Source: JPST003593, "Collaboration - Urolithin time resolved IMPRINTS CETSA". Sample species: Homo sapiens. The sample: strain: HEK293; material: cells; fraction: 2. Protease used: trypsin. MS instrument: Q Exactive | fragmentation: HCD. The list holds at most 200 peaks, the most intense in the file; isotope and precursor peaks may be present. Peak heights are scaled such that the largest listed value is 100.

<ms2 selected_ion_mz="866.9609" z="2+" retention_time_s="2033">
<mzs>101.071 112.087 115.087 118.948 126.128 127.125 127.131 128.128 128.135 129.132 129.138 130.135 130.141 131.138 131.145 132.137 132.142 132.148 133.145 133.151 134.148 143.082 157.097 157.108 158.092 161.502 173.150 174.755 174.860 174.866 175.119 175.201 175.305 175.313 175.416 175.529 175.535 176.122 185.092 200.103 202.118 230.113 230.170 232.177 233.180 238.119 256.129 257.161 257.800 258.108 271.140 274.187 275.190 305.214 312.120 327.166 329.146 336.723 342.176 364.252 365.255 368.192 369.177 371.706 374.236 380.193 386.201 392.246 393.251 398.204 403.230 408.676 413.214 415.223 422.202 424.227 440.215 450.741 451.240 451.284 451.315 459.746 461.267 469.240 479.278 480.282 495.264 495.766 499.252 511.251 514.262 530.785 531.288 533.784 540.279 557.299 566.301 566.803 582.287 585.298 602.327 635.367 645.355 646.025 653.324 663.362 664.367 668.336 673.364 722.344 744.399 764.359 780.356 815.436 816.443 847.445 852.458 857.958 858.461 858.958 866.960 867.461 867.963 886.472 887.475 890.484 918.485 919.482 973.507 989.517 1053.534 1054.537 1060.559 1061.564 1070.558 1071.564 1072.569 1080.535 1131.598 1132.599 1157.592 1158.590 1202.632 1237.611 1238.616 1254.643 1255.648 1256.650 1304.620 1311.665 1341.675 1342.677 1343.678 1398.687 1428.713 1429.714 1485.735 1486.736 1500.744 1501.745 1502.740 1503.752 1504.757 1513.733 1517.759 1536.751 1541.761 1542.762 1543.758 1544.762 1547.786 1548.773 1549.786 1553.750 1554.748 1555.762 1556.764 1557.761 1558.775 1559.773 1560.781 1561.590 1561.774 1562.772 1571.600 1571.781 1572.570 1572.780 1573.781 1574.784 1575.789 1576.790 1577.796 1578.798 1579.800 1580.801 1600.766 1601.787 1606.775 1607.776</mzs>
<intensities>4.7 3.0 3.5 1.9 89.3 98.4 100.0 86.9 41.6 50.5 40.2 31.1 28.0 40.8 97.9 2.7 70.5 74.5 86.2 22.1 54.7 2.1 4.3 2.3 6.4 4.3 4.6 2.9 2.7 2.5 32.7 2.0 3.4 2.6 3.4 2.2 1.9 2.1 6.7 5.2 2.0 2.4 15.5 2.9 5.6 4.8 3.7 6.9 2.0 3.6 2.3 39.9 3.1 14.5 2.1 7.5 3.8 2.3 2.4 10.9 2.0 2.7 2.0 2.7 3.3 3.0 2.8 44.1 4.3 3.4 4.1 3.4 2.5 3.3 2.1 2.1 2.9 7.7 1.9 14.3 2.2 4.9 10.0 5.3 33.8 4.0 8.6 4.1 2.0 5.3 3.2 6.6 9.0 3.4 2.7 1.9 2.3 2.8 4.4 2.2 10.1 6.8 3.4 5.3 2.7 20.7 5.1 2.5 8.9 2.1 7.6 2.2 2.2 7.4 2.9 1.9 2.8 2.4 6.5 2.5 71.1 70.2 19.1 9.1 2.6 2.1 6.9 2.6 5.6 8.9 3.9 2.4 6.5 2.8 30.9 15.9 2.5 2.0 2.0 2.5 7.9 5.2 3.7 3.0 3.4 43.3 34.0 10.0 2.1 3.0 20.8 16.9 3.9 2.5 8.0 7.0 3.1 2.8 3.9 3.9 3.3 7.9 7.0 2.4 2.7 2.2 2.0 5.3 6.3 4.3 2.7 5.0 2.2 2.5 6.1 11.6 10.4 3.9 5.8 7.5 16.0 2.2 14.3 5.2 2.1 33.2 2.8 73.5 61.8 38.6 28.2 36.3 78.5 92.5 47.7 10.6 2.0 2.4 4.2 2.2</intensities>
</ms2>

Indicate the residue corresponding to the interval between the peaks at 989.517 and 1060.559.
Observed difference: 71.042. Matching residue: alanine (A). Residue mass: 71.037.

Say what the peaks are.
immonium Q	101.071
immonium R-17	112.087
internal-AA-28	115.087
tag reporter	126.128
tag reporter	127.125
tag reporter	127.131
tag reporter	128.128
tag reporter	128.135
tag reporter	129.132
tag reporter	129.138
tag reporter	130.135
tag reporter	130.141
tag reporter	131.138
tag reporter	131.145
tag reporter	132.137
tag reporter	132.142
tag reporter	132.148
tag reporter	133.145
tag reporter	133.151
tag reporter	134.148
internal-AA	143.082
internal-SP-28	157.097
y1-18	157.108
y1-17	158.092
y1	175.119
internal-SP	185.092
internal-AQ	200.103
internal-SAA	230.113
internal-PSA-18	238.119
internal-PSA	256.129
y2-17	257.161
internal-QE	258.108
internal-AAQ	271.140
y2	274.187
y2 iso1	275.190
tag ion	305.214
internal-PSAA	327.166
internal-AQE	329.146
internal-AAAQ	342.176
a1	364.252
a1 iso1	365.255
internal-SPSP	369.177
y3-17	386.201
b1	392.246
b1 iso1	393.251
internal-PSAAA	398.204
y3	403.230
internal-PSPSA	440.215
a2	451.284
b2-18	461.267
internal-PSAAAA	469.240
b2	479.278
b2 iso1	480.282
internal-PSPSAA	511.251
y4-17	514.262
y4	531.288
y5-17	585.298
y5	602.327
a4	635.367
b4-18	645.355
b4	663.362
b4 iso1	664.367
y6	673.364
y7	744.399
y8	815.436
y8 iso1	816.443
b6	847.445
prec-18^2	857.958
prec^2	866.960
prec^2 iso1	867.461
prec^2 iso2	867.963
y9	886.472
y9 iso1	887.475
a7	890.484
b7	918.485
b7 iso1	919.482
y10	973.507
b8	989.517
y11-17	1053.534
y11-17 iso1	1054.537
b9	1060.559
b9 iso1	1061.564
y11	1070.558
y11 iso1	1071.564
y11 iso2	1072.569
b10	1131.598
b10 iso1	1132.599
y12	1157.592
y12 iso1	1158.590
b11	1202.632
y13-17	1237.611
y13-17 iso1	1238.616
y13	1254.643
y13 iso1	1255.648
y13 iso2	1256.650
y14	1341.675
y14 iso1	1342.677
y14 iso2	1343.678

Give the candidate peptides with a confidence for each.
* [TMTpro]-SSPSPSAAAAAQEVR (99%)